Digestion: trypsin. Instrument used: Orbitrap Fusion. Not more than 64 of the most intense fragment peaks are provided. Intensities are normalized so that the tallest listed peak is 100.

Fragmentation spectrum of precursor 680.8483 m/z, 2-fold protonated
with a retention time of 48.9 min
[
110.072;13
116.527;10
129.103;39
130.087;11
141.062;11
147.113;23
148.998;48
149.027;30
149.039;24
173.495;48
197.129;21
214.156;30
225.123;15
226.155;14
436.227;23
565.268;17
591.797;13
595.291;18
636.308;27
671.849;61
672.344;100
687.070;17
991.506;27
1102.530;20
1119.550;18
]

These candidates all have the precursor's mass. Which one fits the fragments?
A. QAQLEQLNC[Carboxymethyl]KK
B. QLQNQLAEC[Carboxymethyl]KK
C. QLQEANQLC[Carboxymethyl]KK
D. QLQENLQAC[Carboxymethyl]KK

QLQNQLAEC[Carboxymethyl]KK, listed as B. b and y ions with a match: 2 for A, 6 for B, 4 for C and 4 for D.

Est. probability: 0.99
Assignments: {"129.103": "y1-H2O", "130.087": "y1-NH3", "147.113": "y1", "214.156": "a2", "225.123": "b2-NH3", "436.227": "y3", "565.268": "y4", "595.291": "b5-NH3", "636.308": "y5", "671.849": "precursor-H2O++", "672.344": "precursor-NH3++", "991.506": "y8", "1102.530": "y9-NH3", "1119.550": "y9"}